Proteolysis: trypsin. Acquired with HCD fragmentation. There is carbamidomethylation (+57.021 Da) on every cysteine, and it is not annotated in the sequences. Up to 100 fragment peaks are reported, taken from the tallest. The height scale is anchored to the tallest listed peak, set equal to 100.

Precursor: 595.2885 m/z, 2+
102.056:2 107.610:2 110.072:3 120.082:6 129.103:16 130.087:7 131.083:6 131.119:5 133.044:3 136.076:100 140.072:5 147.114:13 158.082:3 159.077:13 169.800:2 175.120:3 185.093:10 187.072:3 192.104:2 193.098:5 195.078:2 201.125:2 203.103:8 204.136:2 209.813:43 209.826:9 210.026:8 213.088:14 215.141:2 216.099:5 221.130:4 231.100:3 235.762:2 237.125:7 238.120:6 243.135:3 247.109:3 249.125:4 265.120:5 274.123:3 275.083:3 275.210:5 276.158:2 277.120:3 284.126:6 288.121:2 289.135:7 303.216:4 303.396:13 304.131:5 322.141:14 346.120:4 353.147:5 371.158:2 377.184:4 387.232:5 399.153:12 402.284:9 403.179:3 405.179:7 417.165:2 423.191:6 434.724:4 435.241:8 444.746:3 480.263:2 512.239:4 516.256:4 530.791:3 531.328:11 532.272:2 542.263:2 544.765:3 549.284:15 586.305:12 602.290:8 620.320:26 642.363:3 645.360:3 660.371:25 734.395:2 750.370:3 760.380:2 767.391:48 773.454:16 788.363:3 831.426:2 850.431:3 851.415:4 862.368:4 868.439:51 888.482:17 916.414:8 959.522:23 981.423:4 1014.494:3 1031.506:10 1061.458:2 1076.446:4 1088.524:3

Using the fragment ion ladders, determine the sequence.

The neutral mass of the precursor (m/z 595.2885, 2+) is 1188.562 Da.

y series, C-terminal end first, starting from the mass of water plus a proton (19.018):
y1 147.114: +128.096 = K
y2 275.210: +128.096 = K
y3 435.241: +160.031 = C(+57.02)
y4 549.284: +114.043 = N
y5 620.320: +71.036 = A
y6 767.391: +147.071 = F
y7 868.439: +101.048 = T
y8 1031.506: +163.067 = Y
y9 1088.524: +57.018 = G
Mass difference, last y ion to MH+: 101.05 = T

Series: b; read from: N-terminus; start: a proton (1.007):
b2 159.077: +158.070 = maybe A + S, or G + T; order not shown
b3 322.141: +163.064 = Y
b4 423.191: +101.050 = T

Peptide match TGYTFANCKK; calc. mass 1188.560 Da.

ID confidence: confident
Ions assigned: 120.08 imm. F, 129.10 y1-H2O, 130.09 y1-NH3, 131.08 a2, 133.04 imm. C(cam), 136.08 imm. Y, 147.11 y1, 159.08 b2, 221.13 internal-TF-CO, 237.13 internal-YT-CO, 247.11 internal-YT-H2O, 249.13 internal-TF, 265.12 internal-YT, 275.08 internal-NC, 275.21 y2, 289.14 internal-CK, 304.13 b3-H2O, 322.14 b3, 346.12 internal-ANC, 403.18 internal-NCK, 405.18 b4-H2O, 423.19 b4, 434.72 y7 2+, 435.24 y3, 516.26 y8 2+, 544.77 y9 2+, 549.28 y4, 620.32 y5, 750.37 y6-NH3, 767.39 y6, 850.43 y7-H2O, 851.42 y7-NH3, 868.44 y7, 1031.51 y8, 1088.52 y9
Likely co-fragmented peptide: ETADLEEVRK (2+), giving 231.10 b2, 303.22 y2, 402.28 y3, 417.17 b4, 531.33 y4, 660.37 y5, 773.45 y6, 888.48 y7, 959.52 y8